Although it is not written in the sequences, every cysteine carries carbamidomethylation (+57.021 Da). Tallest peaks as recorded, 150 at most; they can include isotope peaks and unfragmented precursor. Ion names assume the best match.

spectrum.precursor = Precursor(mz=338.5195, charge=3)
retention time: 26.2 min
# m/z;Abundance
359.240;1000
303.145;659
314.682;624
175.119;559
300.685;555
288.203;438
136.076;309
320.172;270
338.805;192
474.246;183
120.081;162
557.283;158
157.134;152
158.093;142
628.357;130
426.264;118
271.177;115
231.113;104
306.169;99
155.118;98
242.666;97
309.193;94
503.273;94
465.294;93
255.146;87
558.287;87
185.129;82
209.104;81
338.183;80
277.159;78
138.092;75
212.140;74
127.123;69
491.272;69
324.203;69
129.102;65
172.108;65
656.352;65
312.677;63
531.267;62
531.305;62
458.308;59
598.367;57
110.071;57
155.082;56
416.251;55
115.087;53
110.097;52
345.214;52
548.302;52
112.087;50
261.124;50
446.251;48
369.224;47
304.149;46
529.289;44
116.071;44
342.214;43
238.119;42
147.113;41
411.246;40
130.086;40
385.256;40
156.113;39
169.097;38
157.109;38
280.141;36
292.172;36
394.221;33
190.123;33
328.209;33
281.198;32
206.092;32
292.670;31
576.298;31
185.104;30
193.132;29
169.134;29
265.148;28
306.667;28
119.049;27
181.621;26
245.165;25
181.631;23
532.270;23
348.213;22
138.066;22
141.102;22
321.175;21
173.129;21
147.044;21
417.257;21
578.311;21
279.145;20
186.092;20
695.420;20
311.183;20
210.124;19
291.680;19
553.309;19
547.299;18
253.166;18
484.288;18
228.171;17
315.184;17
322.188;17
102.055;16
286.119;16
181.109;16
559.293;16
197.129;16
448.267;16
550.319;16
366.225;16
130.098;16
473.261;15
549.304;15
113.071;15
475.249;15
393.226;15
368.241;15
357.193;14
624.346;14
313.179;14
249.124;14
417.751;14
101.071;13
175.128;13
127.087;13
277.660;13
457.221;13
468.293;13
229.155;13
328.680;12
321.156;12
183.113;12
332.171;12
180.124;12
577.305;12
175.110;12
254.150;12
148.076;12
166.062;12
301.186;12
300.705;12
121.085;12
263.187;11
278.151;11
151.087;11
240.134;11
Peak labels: 147.113 = y1 +K, 345.214 = y3 +PT, 416.251 = y4 +A, 553.309 = y5 +H, 277.159 = y5++, 624.346 = y6 +A, 312.677 = y6++, 129.102 = y1-H2O, 130.086 = y1-NH3, 116.071 = y2-NH3++, 102.055 = a1, 249.124 = a2, 110.071 = H immonium, 120.081 = F immonium, 121.085 = F immonium isotope, 277.660 = y5++ isotope, 313.179 = y6++ isotope, 417.257 = y4 isotope
Plausible peptides:
#1 EFLAHAPTK (prob. 0.90)
PTMs: none | Mass error: +2.5 ppm | Cleavages seen: 5 of 8 | Precursor neutral mass: 1012.537 Da | Order not shown by the fragments: E1-L3, P7-T8

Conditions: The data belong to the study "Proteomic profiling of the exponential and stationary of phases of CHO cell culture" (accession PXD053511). Taxonomy: Cricetulus griseus. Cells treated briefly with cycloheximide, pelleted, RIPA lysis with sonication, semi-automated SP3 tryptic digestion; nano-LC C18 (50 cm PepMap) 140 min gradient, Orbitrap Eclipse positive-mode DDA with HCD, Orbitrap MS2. Sample conditions: strain: CHO-K1GS (non-antibody producing); material: cell pellet; medium: CD FortiCHO with 4 mM L-glutamine; treatment: cycloheximide before harvest; dose: 100 µg/ml for 5 min; time: 96 h (exponential phase). Protease for the digest: trypsin. How were the spectra acquired? On Orbitrap Eclipse, using HCD.